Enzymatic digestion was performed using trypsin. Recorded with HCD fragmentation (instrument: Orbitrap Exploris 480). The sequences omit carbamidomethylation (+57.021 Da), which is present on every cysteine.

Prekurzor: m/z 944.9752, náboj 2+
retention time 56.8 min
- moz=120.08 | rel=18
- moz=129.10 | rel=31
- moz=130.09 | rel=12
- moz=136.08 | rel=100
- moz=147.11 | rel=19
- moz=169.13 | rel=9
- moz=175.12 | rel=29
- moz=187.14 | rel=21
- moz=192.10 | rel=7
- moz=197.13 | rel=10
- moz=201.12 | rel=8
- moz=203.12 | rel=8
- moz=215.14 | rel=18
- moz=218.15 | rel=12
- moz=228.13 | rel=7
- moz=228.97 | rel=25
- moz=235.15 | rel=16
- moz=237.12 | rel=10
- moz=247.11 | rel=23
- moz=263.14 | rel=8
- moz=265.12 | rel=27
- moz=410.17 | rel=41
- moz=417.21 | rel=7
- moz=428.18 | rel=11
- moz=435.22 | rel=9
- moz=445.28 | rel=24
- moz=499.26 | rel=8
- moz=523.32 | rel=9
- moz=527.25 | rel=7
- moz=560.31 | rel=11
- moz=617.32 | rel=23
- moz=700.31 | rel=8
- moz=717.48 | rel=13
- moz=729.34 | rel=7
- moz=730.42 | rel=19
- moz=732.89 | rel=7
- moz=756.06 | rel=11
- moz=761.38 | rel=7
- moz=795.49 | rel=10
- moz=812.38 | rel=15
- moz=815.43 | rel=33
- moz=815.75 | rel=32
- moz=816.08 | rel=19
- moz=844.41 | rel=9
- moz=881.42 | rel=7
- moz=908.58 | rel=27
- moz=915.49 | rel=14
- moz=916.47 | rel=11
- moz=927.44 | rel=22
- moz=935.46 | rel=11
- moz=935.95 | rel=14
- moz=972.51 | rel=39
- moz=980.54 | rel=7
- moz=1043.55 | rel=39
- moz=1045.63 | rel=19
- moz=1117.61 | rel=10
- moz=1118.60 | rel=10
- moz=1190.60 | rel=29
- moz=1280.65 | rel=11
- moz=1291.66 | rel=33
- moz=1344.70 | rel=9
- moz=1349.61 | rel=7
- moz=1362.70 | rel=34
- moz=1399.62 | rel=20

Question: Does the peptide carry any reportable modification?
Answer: Yes. Present: deamidation on N14.

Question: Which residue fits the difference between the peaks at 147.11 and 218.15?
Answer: Here the gap is 71.04, a match for alanine (A) with its residue mass of 71.04.

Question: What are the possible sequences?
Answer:
1. YTYVATFAGGQLGN(deam)NIAK: highly likely, 95%

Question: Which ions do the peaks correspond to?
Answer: y1 +K 147.11, y2 +A 218.15, y4 +NI 445.28, y5 +N(deam) 560.31, y6 +G 617.32, y7 +L 730.42, y9 +GQ 915.49, y10 +G 972.51, y11 +A 1043.55, y12 +F 1190.60, y13 +T 1291.66, y14 +A 1362.70, b2 +YT 265.12, b3 +Y 428.18, b4 +V 527.25, y1-H2O 129.10, y1-NH3 130.09, y2-NH3 201.12, y14-H2O 1344.70, b2-H2O 247.11, b3-H2O 410.17, a2 237.12, a4 499.26, int NI 228.13, int YV-CO 235.15, int YV 263.14, int TYVA 435.22, immonium F 120.08, immonium Y 136.08

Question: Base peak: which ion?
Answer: mz=136.08; ion=immonium Y; description=the immonium ion of tyrosine

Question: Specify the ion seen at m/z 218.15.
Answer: You are looking at y2 at m/z 218.15, which corresponds to the last 2 residues (AK), charge 1+.

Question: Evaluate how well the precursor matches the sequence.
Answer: Calculated m/z: 944.9756; error: -0.4 ppm.